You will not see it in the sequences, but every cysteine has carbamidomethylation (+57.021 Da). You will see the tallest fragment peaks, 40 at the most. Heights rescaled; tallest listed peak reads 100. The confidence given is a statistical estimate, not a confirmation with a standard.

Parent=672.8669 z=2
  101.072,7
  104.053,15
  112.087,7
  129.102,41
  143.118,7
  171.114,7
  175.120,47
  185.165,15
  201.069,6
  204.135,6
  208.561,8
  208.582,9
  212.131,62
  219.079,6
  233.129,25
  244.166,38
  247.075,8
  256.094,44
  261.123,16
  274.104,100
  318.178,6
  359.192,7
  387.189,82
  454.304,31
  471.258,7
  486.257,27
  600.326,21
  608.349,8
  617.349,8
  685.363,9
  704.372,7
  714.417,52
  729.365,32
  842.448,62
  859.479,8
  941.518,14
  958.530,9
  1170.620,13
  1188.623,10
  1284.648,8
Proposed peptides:
1. (+42.01)-SSGLVLENTARR (firm)
Modified residues: acetylation on the N-terminus
Elemental formula: C55H97N19O20
Calculated monoisotopic mass: 1343.7157 Da
Precursor mass error: +2.6 ppm
Explained intensity: 56%
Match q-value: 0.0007
From protein: Leucine--tRNA ligase, cytoplasmic (CDC60, P26637)
Location: 2-13
Organism: Saccharomyces cerevisiae
Order taken from the database: S2-G3, L6-E7, N8-R11
Peak identities:
175.120 → y(1)
617.349 → y(5)
859.479 → y(7)
608.349 → y(11)++
274.104 → b(3)
387.189 → b(4)
486.257 → b(5)
1170.620 → b(11)
600.326 → y(5)-NH3
729.365 → y(6)-NH3
842.448 → y(7)-NH3
941.518 → y(8)-NH3
471.258 → y(8)-NH3++
256.094 → b(3)-H2O
359.192 → a(4)
143.118 → int(GL-CO)
171.114 → int(GL)
112.087 → immonium R-NH3

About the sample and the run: Organism of origin: Saccharomyces cerevisiae. Conditions of this sample: strain: S288C (BY4741); material: cells; extract: anti-MYC immunoprecipitate. Proteolysis was carried out with trypsin. Measurements were performed with Q Exactive HF as the instrument.